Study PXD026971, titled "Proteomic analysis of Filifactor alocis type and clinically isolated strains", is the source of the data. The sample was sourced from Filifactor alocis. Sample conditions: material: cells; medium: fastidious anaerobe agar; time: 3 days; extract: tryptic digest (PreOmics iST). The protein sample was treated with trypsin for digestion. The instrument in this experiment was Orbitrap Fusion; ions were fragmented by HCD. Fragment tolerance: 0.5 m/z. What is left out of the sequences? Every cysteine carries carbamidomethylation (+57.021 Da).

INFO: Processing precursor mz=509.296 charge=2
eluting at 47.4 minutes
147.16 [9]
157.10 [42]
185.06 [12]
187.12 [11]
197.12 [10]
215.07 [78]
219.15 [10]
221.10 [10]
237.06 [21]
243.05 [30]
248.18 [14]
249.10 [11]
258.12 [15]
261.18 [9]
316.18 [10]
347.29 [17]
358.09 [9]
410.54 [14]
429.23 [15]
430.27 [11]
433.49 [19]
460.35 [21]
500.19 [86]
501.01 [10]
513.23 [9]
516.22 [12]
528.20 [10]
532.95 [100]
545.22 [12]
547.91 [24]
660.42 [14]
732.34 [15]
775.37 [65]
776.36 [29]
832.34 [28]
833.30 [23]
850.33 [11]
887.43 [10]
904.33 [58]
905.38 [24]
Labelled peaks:
147.16 y1
215.07 a2
243.05 b2
248.18 y2
347.29 y3
358.09 b3
460.35 y4
500.19 p-H2O²⁺
660.42 y6
775.37 y7
776.36 y7 isotope
887.43 y8-NH3
904.33 y8
905.38 y8 isotope
Potential peptides:
#1 IEDTVLVTK, 0.99
Modifications: none; Calculated monoisotopic mass: 1016.5754 Da; Bond coverage: 7 of 8; Source protein: Creatinase (HMPREF0389_01538, D6GTU9); Protein's organism: Filifactor alocis; Observed mass: 1016.577 Da